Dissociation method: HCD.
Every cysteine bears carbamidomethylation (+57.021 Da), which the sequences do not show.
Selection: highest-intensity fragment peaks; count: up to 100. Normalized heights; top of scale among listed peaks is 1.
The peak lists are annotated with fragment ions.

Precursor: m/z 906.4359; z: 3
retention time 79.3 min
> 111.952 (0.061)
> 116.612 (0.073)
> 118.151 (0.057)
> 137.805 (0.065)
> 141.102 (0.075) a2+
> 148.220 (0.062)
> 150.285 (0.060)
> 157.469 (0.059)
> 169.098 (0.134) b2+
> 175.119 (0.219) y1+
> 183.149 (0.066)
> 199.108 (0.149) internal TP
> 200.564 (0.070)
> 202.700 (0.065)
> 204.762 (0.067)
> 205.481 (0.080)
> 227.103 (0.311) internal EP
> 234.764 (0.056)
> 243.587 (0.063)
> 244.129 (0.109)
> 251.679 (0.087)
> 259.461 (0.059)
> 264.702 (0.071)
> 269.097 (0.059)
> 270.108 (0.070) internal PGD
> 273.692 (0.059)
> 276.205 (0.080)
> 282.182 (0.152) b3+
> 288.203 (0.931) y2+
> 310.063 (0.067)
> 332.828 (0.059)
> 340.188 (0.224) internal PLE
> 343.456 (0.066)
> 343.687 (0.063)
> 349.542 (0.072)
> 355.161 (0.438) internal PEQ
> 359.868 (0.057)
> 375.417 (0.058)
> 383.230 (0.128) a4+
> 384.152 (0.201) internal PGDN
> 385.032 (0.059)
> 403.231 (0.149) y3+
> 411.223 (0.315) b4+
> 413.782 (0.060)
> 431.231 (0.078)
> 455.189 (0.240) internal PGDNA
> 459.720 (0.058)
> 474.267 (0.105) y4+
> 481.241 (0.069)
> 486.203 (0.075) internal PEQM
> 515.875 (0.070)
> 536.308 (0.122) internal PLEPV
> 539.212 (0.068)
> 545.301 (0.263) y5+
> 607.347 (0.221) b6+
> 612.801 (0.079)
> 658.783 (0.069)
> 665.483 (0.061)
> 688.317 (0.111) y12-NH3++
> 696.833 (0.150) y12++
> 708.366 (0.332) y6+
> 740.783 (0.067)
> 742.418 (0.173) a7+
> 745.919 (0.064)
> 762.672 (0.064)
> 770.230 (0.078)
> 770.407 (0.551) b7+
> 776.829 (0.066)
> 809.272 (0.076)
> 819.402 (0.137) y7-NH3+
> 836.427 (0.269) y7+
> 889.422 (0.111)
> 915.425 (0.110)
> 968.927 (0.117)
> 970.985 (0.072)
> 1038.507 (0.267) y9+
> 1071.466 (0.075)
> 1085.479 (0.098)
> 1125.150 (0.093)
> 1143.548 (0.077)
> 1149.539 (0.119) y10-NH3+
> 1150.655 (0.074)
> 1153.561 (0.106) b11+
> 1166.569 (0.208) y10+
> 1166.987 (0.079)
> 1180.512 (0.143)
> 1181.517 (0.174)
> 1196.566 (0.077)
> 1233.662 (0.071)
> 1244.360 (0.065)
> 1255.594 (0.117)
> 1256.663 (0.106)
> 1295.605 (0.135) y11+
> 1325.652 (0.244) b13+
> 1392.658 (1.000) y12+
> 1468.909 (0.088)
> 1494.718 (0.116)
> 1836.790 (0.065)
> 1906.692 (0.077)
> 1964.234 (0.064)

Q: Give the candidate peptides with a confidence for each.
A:
1. APLEPVYPGDNATPEQMAQYAADLR (almost certain, 99%)

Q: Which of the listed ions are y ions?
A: y1, y2, y3, y4, y5, y6, y7, y9, y10, y11 and y12.

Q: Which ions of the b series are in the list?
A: b2, b3, b4, b6, b7, b11 and b13.

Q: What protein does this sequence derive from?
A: Pancreatic polypeptide prohormone (PPY, P01298), residues 30 to 54.

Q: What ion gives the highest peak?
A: The peak at m/z 1392.658 is the ion y12+, which here means the last 12 residues (PEQMAQYAADLR), charge 1+.